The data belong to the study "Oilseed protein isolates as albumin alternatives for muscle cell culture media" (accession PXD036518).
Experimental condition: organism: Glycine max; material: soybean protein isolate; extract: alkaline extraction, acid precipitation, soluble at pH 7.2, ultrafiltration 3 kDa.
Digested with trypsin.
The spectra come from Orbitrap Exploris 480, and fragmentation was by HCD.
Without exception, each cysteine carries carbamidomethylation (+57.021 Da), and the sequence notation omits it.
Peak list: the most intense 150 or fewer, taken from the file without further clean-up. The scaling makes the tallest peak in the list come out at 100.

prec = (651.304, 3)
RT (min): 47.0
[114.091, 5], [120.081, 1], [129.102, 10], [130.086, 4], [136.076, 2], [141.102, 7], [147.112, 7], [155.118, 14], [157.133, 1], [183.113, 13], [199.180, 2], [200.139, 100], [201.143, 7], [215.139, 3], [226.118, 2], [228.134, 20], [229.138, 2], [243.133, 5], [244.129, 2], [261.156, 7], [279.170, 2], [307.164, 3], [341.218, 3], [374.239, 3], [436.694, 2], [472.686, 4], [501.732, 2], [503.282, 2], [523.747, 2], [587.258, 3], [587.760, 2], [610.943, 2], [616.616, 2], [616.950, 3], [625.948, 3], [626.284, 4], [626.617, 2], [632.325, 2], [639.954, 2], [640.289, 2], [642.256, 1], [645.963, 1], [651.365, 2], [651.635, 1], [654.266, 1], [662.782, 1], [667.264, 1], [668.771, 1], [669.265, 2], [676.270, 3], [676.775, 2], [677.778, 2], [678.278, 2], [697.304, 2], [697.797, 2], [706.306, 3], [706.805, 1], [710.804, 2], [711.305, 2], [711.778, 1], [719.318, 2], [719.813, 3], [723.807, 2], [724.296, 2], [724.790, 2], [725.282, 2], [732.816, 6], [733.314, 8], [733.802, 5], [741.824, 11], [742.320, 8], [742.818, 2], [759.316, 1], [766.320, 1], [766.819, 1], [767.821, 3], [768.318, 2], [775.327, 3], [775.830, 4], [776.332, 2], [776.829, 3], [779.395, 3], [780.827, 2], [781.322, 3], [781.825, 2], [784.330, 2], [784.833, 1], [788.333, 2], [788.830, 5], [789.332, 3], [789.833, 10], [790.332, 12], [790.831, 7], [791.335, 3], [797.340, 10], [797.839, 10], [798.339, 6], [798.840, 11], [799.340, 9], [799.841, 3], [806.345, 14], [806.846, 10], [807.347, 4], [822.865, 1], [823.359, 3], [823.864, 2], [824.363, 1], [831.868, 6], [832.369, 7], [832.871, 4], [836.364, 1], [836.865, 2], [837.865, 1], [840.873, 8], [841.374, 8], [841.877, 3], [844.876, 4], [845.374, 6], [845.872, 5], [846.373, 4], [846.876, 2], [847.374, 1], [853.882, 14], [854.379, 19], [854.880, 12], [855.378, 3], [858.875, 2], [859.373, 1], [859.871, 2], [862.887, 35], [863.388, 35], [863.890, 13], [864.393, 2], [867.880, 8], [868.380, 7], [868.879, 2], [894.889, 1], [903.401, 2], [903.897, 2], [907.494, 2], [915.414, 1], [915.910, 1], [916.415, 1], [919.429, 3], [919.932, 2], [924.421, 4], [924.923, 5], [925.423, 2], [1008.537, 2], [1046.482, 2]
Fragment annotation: 147.112 is y1; 261.156 is y2; 374.239 is y3; 503.282 is y4; 632.325 is y5; 779.395 is y6; 907.494 is y7; 1008.537 is y8; 706.306 is y11 2+; 741.824 is y12 2+; 806.345 is y13 2+; 862.887 is y14 2+; 919.429 is y15 2+; 228.134 is b2; 341.218 is b3; 587.258 is b10 2+; 789.833 is b13 2+; 903.401 is b15 2+; 129.102 is y1-H2O; 130.086 is y1-NH3; 244.129 is y2-NH3; 697.304 is y11-H2O 2+; 697.797 is y11-NH3 2+; 732.816 is y12-H2O 2+; 733.314 is y12-NH3 2+; 797.340 is y13-H2O 2+; 853.882 is y14-H2O 2+; 854.379 is y14-NH3 2+; 780.827 is b13-H2O 2+; 781.322 is b13-NH3 2+; 894.889 is b15-NH3 2+; 200.139 is a2; 215.139 is internal LE-CO; 243.133 is internal LE; 120.081 is Imm-F; 136.076 is Imm-Y; 201.143 is a2 isotope; 229.138 is b2 isotope; 587.760 is b10 2+ isotope; 706.805 is y11 2+ isotope; 742.320 is y12 2+ isotope; 742.818 is y12 2+ 2nd isotope; 781.825 is b13-NH3 2+ isotope; 790.332 is b13 2+ isotope; 790.831 is b13 2+ 2nd isotope; 791.335 is b13 2+ 3rd isotope; 797.839 is y13-H2O 2+ isotope; 798.339 is y13-H2O 2+ 2nd isotope; 806.846 is y13 2+ isotope; 807.347 is y13 2+ 2nd isotope; 854.880 is y14-NH3 2+ isotope; 855.378 is y14-NH3 2+ 2nd isotope; 863.388 is y14 2+ isotope; 863.890 is y14 2+ 2nd isotope; 864.393 is y14 2+ 3rd isotope; 903.897 is b15 2+ isotope; 919.932 is y15 2+ isotope
Peptide call: NILEASYDTKFEEINK, carrying a calcium ion in place of two protons (+37.947 Da) at an undetermined site [strong]
Precursor neutral mass: 1950.890 Da